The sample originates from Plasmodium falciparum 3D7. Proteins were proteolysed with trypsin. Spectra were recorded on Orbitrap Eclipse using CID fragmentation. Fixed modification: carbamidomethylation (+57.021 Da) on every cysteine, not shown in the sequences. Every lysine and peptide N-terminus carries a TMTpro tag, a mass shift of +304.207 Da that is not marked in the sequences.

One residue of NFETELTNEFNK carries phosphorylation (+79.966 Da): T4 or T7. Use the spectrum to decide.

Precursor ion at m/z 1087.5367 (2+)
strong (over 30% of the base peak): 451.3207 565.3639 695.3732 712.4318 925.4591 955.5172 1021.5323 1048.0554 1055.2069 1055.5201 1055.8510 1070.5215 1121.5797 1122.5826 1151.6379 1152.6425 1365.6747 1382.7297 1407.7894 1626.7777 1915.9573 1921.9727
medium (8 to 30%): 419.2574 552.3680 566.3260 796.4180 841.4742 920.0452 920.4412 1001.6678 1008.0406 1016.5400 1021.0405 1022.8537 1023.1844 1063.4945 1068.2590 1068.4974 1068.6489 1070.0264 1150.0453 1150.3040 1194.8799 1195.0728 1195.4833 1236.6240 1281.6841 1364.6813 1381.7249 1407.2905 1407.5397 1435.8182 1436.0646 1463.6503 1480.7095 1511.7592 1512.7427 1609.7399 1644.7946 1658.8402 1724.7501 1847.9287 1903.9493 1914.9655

The modification is on T7: NFETELT[Phospho]NEFNK. A fit to b4 at 796.4180 and b5 at 925.4591 is obtained with T7 and not with T4.

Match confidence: 99%
What each peak is:
ion	m/z
y1	451.3207
b7-H3PO4 isotope	1122.5826
y5	955.5172
b5	925.4591
b7-H3PO4	1121.5797
b3	695.3732
y3	712.4318
y7-H3PO4 isotope	1152.6425
y2	565.3639
y7-H3PO4	1151.6379
b4	796.4180
b1	419.2574
y4	841.4742
y9-H3PO4	1381.7249
b2	566.3260